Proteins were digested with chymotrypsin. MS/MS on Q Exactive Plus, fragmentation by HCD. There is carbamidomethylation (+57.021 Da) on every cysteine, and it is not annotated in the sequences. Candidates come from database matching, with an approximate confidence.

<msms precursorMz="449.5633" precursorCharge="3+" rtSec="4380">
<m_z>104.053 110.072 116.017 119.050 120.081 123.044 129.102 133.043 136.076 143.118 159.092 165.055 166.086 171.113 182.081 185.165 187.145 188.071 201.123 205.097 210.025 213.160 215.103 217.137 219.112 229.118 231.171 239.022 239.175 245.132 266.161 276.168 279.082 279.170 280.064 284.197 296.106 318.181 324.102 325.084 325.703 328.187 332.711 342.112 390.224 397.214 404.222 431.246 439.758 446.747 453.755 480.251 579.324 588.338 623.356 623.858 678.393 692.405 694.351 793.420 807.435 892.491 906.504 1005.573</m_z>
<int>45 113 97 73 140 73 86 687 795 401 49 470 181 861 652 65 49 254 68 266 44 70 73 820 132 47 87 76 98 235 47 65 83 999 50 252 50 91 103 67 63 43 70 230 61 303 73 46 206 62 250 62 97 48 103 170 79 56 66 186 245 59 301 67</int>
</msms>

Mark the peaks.
y1 +Y 182.081
y2 +C 342.112
b2 +HK 266.161
b4 +DV 480.251
b5 +V 579.324
b6 +V 678.393
b7 +D 793.420
b7(2+) 397.214
b8 +L 906.504
b8(2+) 453.755
b9 +V 1005.573
y2-18 324.102
VDL internal 328.187
imm H 110.072
imm C(cam) 133.043
imm Y 136.076

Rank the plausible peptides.
HKDVVVDLVCY (almost certain)

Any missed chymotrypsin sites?
1 found, after L8.

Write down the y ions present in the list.
y1 and y2.

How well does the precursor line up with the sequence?
Theory gives m/z 449.5640; the error is then -1.4 ppm.